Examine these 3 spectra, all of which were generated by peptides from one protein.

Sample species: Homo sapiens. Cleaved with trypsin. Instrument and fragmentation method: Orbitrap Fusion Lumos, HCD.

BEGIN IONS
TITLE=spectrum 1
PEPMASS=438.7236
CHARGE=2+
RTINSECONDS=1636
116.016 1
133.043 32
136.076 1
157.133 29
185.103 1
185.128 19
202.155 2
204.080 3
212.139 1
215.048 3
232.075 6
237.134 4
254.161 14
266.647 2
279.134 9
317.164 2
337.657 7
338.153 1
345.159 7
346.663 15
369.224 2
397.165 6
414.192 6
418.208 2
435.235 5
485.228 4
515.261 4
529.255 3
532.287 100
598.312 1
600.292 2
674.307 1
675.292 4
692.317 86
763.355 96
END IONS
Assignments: 133.043 imm. C(cam), 136.076 imm. Y, 157.133 a2+, 185.128 b2+, 204.080 AC(cam)-CO internal, 232.075 AC(cam) internal, 254.161 PR internal, 266.647 y4++, 279.134 y2+, 317.164 a3+, 338.153 y5-NH3++, 345.159 b3+, 346.663 y5++, 414.192 C(cam)PR internal, 418.208 y3-NH3+, 435.235 y3+, 485.228 AC(cam)PR internal, 515.261 y4-NH3+, 532.287 y4+, 598.312 b5+, 675.292 y5-NH3+, 692.317 y5+, 763.355 y6+
Suggested sequence: IAC(cam)PRPY (99%)

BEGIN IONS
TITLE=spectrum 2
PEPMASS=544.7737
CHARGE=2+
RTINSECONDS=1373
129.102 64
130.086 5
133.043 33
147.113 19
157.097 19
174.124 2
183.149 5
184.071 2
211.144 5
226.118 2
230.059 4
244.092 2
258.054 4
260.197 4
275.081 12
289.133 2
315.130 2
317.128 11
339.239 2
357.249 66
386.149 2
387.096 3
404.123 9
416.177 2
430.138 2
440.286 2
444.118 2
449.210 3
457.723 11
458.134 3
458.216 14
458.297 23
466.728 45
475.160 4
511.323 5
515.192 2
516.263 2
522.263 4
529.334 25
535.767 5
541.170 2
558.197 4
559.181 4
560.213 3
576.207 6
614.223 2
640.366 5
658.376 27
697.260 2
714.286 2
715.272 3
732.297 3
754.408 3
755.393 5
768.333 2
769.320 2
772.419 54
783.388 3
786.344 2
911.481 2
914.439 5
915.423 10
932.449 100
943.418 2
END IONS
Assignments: 129.102 a2+, 130.086 y1-NH3+, 133.043 imm. C(cam), 147.113 y1+, 157.097 b2+, 183.149 PI-CO internal, 211.144 PI internal, 244.092 NE internal, 260.197 y2+, 275.081 C(cam)N internal, 289.133 a3+, 315.130 NEA internal, 317.128 b3+, 339.239 y3-H2O+, 357.249 y3+, 404.123 C(cam)NE internal, 416.177 NEAT internal, 440.286 y4-H2O+, 457.723 y8-H2O++, 458.216 y8-NH3++, 458.297 y4+, 466.728 y8++, 475.160 C(cam)NEA internal, 511.323 y5-H2O+, 516.263 y9++, 529.334 y5+, 535.767 precursor-H2O++, 560.213 b5+, 614.223 b6-NH3+, 640.366 y6-H2O+, 658.376 y6+, 714.286 b7-H2O+, 715.272 b7-NH3+, 732.297 b7+, 754.408 y7-H2O+, 755.393 y7-NH3+, 772.419 y7+, 914.439 y8-H2O+, 915.423 y8-NH3+, 932.449 y8+
Suggested sequence: GVC(cam)NEATPIK (99%)

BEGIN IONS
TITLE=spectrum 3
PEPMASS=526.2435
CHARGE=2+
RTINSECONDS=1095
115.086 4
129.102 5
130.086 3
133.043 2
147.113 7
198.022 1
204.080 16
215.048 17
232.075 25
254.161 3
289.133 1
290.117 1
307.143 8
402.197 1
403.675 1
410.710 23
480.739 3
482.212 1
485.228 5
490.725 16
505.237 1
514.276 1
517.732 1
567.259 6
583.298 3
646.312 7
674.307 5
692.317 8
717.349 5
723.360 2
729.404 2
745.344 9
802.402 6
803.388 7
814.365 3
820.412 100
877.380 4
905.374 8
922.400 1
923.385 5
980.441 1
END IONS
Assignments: 129.102 y1-H2O+, 130.086 y1-NH3+, 133.043 imm. C(cam), 147.113 y1+, 204.080 a2+, 232.075 b2+, 254.161 PR internal, 289.133 y2-H2O+, 290.117 y2-NH3+, 307.143 y2+, 402.197 y6-NH3++, 410.710 y6++, 482.212 y7-NH3++, 485.228 b4+, 490.725 y7++, 514.276 PRPY internal, 517.732 precursor-NH3++, 567.259 y4+, 674.307 PRPYC(cam) internal, 717.349 a6+, 723.360 y5+, 745.344 b6+, 803.388 y6-NH3+, 820.412 y6+, 877.380 a7+, 905.374 b7+, 980.441 y7+
Suggested sequence: AC(cam)PRPYC(cam)K (99%)

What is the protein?
Type 1 phosphatidylinositol 4,5-bisphosphate 4-phosphatase (PIP4P1, Q86T03).

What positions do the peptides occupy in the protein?
GVCNEATPIK (105-114), IACPRPY (140-146), ACPRPYCK (141-148).

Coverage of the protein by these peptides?
The peptides cover 19 of the 277 residues, i.e. 7%.